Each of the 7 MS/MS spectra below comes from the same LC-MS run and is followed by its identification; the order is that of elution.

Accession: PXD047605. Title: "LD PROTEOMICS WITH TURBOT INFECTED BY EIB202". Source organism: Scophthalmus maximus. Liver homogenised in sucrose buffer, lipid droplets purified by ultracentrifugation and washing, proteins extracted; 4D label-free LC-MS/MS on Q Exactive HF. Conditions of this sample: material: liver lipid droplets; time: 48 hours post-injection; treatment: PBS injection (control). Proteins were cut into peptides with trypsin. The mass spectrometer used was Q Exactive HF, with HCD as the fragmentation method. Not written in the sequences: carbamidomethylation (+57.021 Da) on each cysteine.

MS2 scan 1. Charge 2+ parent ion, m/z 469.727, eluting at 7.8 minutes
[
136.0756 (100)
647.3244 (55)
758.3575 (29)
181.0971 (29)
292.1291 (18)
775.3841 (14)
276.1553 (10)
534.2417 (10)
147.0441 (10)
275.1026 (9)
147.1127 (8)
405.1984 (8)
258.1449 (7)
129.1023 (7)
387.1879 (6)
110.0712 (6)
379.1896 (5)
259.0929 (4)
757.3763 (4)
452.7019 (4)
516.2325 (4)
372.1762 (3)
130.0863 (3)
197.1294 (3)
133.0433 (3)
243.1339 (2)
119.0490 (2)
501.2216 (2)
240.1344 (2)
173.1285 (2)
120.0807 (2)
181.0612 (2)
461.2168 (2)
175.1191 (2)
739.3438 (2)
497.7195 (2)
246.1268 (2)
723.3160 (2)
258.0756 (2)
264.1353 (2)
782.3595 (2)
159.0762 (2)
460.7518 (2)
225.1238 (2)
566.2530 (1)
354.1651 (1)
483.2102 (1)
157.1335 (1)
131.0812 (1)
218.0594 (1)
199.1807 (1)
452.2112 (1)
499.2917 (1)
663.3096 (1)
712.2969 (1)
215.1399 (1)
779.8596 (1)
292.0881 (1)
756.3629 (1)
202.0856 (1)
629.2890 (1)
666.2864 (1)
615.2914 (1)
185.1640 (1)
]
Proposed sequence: YQLEEEK
P(correct): 0.99
Mods: none | Bonds covered: 6 of 6 | Order not shown by the fragments: none
Matched peaks: 129.1023 [y1-H2O], 130.0863 [y1-NH3], 136.0756 [imm(Y)], 147.1127 [y1], 215.1399 [int(LE-CO)], 225.1238 [int(LE-H2O)], 243.1339 [int(LE)], 258.1449 [y2-H2O], 259.0929 [int(EE)], 264.1353 [a2], 275.1026 [b2-NH3], 276.1553 [y2], 292.1291 [b2], 354.1651 [int(LEE-H2O)], 372.1762 [int(LEE)], 379.1896 [y6-H2O^2], 387.1879 [y3-H2O], 405.1984 [y3], 461.2168 [precursor-NH3^2], 501.2216 [int(LEEE)], 516.2325 [y4-H2O], 534.2417 [y4], 647.3244 [y5], 757.3763 [y6-H2O], 758.3575 [y6-NH3], 775.3841 [y6]

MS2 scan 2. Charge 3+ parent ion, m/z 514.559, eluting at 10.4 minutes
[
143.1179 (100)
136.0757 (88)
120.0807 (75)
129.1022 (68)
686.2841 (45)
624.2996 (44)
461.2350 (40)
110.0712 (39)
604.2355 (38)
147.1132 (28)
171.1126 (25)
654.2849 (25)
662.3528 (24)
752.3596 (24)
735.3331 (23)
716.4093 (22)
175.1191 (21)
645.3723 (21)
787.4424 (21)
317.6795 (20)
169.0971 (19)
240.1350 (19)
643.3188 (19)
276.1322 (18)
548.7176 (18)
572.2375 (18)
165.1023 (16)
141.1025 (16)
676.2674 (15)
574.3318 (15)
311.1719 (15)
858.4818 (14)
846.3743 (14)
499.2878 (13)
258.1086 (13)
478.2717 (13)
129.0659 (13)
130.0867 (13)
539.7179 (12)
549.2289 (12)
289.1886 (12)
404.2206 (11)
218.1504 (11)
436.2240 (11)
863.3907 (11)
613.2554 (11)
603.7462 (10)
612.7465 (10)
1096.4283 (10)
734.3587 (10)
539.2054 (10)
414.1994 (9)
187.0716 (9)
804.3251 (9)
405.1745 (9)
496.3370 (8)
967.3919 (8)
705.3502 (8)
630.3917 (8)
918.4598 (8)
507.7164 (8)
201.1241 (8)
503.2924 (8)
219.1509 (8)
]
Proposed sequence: AVFQEYQHM(ox)CGR
P(correct): 0.99
Mods: oxidation on M9 | Bonds covered: 8 of 11 | Order not shown by the fragments: A1-V2, M9-G11
Matched peaks: 110.0712 [imm(H)], 120.0807 [imm(F)], 136.0757 [imm(Y)], 143.1179 [a2], 171.1126 [b2], 175.1191 [y1], 258.1086 [int(QE)], 276.1322 [int(FQ)], 405.1745 [int(FQE)], 539.2054 [y4], 539.7179 [y8-H2O^2], 548.7176 [y8^2], 549.2289 [int(QEYQ)], 603.7462 [y9-H2O^2], 604.2355 [y9-NH3^2], 612.7465 [y9^2], 654.2849 [y10-CH4SO^2], 676.2674 [y5], 686.2841 [y10^2], 804.3251 [y6], 967.3919 [y7], 1096.4283 [y8]
Probably mixed in: LKADAYQQYGDAAK (3+), giving 147.1132 [y1], 218.1504 [y2], 289.1886 [y3], 461.2350 [y5], 499.2878 [b5], 624.2996 [y6], 662.3528 [b6], 752.3596 [y7]

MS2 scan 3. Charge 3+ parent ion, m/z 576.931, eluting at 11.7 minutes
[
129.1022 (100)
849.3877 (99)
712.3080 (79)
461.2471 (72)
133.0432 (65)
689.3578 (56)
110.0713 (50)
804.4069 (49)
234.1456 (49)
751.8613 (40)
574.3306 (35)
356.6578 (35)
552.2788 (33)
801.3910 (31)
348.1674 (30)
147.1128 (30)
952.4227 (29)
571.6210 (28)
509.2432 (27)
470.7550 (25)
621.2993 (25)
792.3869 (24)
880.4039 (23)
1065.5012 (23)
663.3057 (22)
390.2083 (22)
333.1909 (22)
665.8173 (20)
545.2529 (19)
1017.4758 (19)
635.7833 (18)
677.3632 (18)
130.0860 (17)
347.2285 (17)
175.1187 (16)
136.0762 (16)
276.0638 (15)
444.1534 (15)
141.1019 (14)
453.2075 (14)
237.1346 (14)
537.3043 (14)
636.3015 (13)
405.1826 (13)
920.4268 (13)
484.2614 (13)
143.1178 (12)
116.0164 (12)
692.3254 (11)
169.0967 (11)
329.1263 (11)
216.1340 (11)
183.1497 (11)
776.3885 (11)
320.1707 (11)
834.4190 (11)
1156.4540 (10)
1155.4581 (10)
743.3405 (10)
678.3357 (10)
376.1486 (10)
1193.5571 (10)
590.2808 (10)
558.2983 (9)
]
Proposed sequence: VHSEVCPACDIASQR
P(correct): 0.99
Mods: only the fixed ones | Bonds covered: 11 of 14 | Order not shown by the fragments: V1-H2, S3-E4, S13-Q14
Matched peaks: 110.0713 [imm(H)], 133.0432 [imm(C(cam))], 175.1187 [y1], 237.1346 [b2], 329.1263 [int(CPA)], 356.6578 [b6^2], 390.2083 [y3], 405.1826 [b7^2], 444.1534 [int(PACD)], 453.2075 [b4], 461.2471 [y4], 509.2432 [y9^2], 552.2788 [b5], 574.3306 [y5], 689.3578 [y6], 712.3080 [b6], 849.3877 [y7], 880.4039 [b8], 920.4268 [y8], 1017.4758 [y9], 1155.4581 [b10], 1156.4540 [b10+i]
Probably mixed in: KVTAHQLCDCGIISK (3+), giving 147.1128 [y1], 234.1456 [y2], 347.2285 [y3], 677.3632 [y6], 792.3869 [y7], 952.4227 [y8], 1065.5012 [y9], 1193.5571 [y10]

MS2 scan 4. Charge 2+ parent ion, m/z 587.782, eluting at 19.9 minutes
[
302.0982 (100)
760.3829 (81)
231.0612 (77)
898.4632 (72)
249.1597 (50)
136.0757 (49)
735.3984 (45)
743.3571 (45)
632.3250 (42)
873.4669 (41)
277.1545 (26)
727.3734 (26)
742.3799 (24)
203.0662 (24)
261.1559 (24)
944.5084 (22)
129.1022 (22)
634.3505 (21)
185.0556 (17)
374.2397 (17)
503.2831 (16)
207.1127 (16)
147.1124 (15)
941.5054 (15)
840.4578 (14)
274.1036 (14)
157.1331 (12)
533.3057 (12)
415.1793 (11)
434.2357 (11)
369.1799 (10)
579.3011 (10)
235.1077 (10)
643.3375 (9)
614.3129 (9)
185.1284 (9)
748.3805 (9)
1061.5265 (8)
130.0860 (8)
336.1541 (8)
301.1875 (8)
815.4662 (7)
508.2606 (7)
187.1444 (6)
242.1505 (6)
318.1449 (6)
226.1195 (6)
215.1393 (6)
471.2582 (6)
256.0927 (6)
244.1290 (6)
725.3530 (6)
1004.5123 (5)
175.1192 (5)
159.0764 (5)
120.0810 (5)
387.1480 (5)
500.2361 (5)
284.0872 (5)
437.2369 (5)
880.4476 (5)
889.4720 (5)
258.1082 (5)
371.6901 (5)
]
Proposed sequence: DDALQEELNK
P(correct): 0.99
Mods: none | Bonds covered: 8 of 9 | Order not shown by the fragments: none
Matched peaks: 129.1022 [y1-H2O], 130.0860 [y1-NH3], 147.1124 [y1], 157.1331 [int(AL-CO)], 185.1284 [int(AL)], 203.0662 [a2], 231.0612 [b2], 242.1505 [int(LQ)], 244.1290 [y2-NH3], 258.1082 [int(QE)], 261.1559 [y2], 274.1036 [a3], 284.0872 [b3-H2O], 302.0982 [b3], 371.6901 [y6-H2O^2], 374.2397 [y3], 387.1480 [int(QEE)], 415.1793 [b4], 437.2369 [y7^2], 500.2361 [int(LQEE)], 503.2831 [y4], 614.3129 [y5-H2O], 632.3250 [y5], 742.3799 [y6-H2O], 743.3571 [y6-NH3], 760.3829 [y6], 873.4669 [y7], 944.5084 [y8]
Probably mixed in: LYYTTVTASR (2+), giving 175.1192 [y1], 277.1545 [b2], 434.2357 [y4], 533.3057 [y5], 634.3505 [y6], 735.3984 [y7], 898.4632 [y8], 1061.5265 [y9]

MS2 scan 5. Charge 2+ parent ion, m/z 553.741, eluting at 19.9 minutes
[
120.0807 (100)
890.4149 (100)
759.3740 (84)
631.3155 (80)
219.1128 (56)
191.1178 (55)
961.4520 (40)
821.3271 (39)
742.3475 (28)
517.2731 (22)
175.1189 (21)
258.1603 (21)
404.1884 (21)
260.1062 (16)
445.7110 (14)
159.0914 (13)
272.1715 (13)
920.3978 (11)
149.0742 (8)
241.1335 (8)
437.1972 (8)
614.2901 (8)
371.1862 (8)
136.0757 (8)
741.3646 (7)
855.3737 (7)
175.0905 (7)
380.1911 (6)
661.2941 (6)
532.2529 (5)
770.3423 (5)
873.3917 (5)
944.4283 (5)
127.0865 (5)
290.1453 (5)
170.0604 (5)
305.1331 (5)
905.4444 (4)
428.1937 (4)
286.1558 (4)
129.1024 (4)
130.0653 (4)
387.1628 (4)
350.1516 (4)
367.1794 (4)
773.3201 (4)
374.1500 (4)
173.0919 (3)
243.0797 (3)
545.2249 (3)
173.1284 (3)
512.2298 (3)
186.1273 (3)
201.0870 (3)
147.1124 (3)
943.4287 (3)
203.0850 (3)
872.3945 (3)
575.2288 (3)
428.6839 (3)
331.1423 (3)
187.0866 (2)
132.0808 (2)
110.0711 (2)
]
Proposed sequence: WVCEMEPR
P(correct): 0.90
Mods: only the fixed ones | Bonds covered: 6 of 7 | Order not shown by the fragments: M5-E6
Matched peaks: 159.0914 [imm(W)], 175.1189 [y1], 258.1603 [a2], 272.1715 [y2], 286.1558 [b2], 532.2529 [y4], 545.2249 [precursor-NH3^2], 575.2288 [b4], 661.2941 [y5], 821.3271 [y6], 920.3978 [y7]

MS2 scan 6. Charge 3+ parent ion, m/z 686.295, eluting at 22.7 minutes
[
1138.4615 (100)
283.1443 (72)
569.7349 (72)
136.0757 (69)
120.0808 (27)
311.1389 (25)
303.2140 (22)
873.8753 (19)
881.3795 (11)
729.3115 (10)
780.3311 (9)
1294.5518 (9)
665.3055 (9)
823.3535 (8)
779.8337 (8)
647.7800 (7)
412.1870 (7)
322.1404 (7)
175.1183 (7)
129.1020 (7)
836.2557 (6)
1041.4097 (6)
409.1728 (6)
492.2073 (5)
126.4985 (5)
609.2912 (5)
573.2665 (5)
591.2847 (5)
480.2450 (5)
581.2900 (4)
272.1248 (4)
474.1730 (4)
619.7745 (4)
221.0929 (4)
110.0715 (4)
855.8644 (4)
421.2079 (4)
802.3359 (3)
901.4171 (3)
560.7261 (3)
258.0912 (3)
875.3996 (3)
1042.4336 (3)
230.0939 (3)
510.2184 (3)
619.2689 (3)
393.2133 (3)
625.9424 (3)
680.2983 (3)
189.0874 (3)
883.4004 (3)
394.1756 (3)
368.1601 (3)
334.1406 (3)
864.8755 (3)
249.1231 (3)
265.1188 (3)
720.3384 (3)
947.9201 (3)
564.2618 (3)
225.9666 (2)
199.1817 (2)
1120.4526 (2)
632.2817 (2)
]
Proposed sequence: YFTSTYGVPCTDSCDKR
P(correct): 0.99
Mods: only the fixed ones | Bonds covered: 13 of 16 | Order not shown by the fragments: Y1-F2, S13-D15
Matched peaks: 120.0808 [imm(F)], 136.0757 [imm(Y)], 175.1183 [y1], 189.0874 [int(TS)], 221.0929 [int(YG)], 230.0939 [int(PC-CO)], 249.1231 [int(FT)], 258.0912 [int(PC)], 265.1188 [int(TY)], 283.1443 [a2], 303.2140 [y2], 311.1389 [b2], 322.1404 [int(TYG)], 394.1756 [b3-H2O], 409.1728 [int(STYG)], 412.1870 [b3], 421.2079 [int(TYGV)], 560.7261 [y9-H2O^2], 569.7349 [y9^2], 619.2689 [y10^2], 619.7745 [y10^2+i], 647.7800 [y11^2], 665.3055 [y5], 680.2983 [precursor-H2O^3], 729.3115 [y12^2], 779.8337 [y13^2], 780.3311 [y6], 802.3359 [b7-H2O], 823.3535 [y14^2], 864.8755 [y15-H2O^2], 873.8753 [y15^2], 881.3795 [y7], 901.4171 [b8-H2O], 1041.4097 [y8], 1120.4526 [y9-H2O], 1138.4615 [y9], 1294.5518 [y11]

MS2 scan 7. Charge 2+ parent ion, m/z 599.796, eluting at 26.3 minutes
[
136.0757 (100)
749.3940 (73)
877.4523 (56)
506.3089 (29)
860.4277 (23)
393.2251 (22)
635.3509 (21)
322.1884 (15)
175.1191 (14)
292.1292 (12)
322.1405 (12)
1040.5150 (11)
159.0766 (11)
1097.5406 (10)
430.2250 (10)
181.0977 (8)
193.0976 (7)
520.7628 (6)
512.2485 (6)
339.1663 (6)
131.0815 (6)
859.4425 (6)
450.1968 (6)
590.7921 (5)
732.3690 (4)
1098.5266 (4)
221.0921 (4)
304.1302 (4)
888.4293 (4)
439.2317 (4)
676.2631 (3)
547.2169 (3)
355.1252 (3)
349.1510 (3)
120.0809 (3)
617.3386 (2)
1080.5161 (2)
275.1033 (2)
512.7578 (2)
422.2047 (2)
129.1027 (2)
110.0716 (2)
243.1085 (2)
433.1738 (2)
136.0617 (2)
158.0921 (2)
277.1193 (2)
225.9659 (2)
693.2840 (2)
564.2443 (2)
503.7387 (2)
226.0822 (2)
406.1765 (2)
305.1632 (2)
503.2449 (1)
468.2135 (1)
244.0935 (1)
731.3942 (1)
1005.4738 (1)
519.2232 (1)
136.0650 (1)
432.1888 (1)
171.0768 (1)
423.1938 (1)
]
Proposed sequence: TGYQNELAFR
P(correct): 0.99
Mods: none | Bonds covered: 9 of 9 | Order not shown by the fragments: none
Matched peaks: 120.0809 [imm(F)], 131.0815 [a2], 136.0757 [imm(Y)], 158.0921 [y1-NH3], 159.0766 [b2], 175.1191 [y1], 193.0976 [int(GY-CO)], 221.0921 [int(GY)], 226.0822 [int(NE-H2O)], 243.1085 [int(QN)], 244.0935 [int(NE)], 292.1292 [int(YQ)], 304.1302 [b3-H2O], 305.1632 [y2-NH3], 322.1405 [b3], 322.1884 [y2], 349.1510 [int(GYQ)], 393.2251 [y3], 422.2047 [a4], 430.2250 [y7-H2O^2], 432.1888 [b4-H2O], 433.1738 [b4-NH3], 439.2317 [y7^2], 450.1968 [b4], 506.3089 [y4], 512.2485 [y8-NH3^2], 520.7628 [y8^2], 547.2169 [b5-NH3], 564.2443 [b5], 590.7921 [precursor-H2O^2], 617.3386 [y5-H2O], 635.3509 [y5], 676.2631 [b6-NH3], 693.2840 [b6], 732.3690 [y6-NH3], 749.3940 [y6], 859.4425 [y7-H2O], 860.4277 [y7-NH3], 877.4523 [y7], 1040.5150 [y8], 1080.5161 [y9-NH3], 1097.5406 [y9]